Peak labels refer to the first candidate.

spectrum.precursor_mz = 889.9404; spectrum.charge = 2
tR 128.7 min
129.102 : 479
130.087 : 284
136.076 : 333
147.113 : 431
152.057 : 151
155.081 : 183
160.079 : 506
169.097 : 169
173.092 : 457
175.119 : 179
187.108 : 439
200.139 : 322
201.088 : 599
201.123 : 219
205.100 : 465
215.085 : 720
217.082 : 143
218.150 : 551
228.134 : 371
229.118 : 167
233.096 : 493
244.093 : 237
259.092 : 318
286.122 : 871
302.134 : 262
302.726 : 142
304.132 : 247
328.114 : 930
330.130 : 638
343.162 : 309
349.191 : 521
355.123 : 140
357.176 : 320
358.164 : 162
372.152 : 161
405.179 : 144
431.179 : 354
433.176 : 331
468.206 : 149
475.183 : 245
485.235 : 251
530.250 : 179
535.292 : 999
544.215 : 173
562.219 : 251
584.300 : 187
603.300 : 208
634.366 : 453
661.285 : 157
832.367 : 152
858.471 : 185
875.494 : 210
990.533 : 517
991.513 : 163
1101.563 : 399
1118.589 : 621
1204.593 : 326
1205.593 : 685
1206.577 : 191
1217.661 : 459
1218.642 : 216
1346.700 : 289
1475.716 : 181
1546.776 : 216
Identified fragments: [(147.113, "y1+"), (218.150, "y2+"), (349.191, "y3+"), (535.292, "y4+"), (634.366, "y5+"), (875.494, "y7+"), (990.533, "y8+"), (1118.589, "y9+"), (1217.661, "y10+"), (1346.700, "y11+"), (1546.776, "y13+"), (233.096, "b2+"), (304.132, "b3+"), (433.176, "b4+"), (562.219, "b5+"), (661.285, "b6+"), (129.102, "y1-H2O+"), (130.087, "y1-NH3+"), (200.139, "y2-H2O+"), (201.123, "y2-NH3+"), (858.471, "y7-NH3+"), (1101.563, "y9-NH3+"), (215.085, "b2-H2O+"), (286.122, "b3-H2O+"), (205.100, "a2+"), (405.179, "a4+"), (155.081, "int TA-H2O"), (173.092, "int TA"), (201.088, "int AE"), (228.134, "int VQ"), (229.118, "int EV"), (244.093, "int QD"), (259.092, "int EE"), (302.134, "int TAE"), (330.130, "int AEE"), (343.162, "int VQD"), (357.176, "int EVQ"), (358.164, "int EEV"), (372.152, "int QDQ"), (431.179, "int TAEE"), (485.235, "int QDQI")]
Leading candidate: MTAEEVQDQIVK[Carboxymethyl]MAK 75%

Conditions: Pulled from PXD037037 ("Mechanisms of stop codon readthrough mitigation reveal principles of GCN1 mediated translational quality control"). Organisms in this study: Caenorhabditis elegans and Homo sapiens. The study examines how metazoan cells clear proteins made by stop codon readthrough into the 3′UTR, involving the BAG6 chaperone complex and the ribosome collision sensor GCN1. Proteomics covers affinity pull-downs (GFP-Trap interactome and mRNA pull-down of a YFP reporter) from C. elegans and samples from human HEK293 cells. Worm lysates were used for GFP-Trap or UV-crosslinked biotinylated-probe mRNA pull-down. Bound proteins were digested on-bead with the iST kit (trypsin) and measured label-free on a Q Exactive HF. The digest was prepared with trypsin. Instrument and fragmentation method: Q Exactive HF, HCD.